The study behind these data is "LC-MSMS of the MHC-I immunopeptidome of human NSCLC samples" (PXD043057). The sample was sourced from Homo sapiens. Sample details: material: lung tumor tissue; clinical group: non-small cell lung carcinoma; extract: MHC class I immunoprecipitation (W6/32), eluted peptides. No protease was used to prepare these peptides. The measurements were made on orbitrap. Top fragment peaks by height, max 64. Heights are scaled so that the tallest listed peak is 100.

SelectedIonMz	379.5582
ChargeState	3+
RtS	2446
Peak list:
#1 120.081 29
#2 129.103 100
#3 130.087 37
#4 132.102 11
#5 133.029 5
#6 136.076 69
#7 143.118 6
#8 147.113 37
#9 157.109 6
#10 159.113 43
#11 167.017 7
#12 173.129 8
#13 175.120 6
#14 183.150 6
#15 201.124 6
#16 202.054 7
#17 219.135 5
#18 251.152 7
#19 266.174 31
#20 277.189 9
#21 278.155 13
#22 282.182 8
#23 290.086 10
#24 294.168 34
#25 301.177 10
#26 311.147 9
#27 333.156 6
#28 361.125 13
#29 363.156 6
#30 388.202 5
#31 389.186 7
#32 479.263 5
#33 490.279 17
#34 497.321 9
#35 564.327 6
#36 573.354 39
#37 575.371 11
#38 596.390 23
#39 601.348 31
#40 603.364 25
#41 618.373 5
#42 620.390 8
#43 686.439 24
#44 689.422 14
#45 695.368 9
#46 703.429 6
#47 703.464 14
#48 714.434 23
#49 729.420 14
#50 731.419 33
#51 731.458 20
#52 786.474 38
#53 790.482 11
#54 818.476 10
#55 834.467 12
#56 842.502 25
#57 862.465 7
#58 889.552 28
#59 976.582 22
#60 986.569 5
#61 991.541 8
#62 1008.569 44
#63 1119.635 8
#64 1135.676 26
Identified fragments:
y1 147.113
y2 278.155
y8 1008.569
b5 618.373
b6 731.458
y1-H2O 129.103
y1-NH3 130.087
y3-H2O 388.202
y3-NH3 389.186
y8-NH3 991.541
b5-NH3 601.348
b5-NH3^2+ 301.177
b6-NH3 714.434
a6 703.464
VRAY internal 490.279
immonium Y 136.076
Putative peptide: KVRAYIQMK (near certain, 99%)
Mods: none
Precursor error: -0.7 ppm
Explained intensity: 39%
Cleavages seen: 5 of 8
Species: Homo sapiens
Observed mass: 1135.653 Da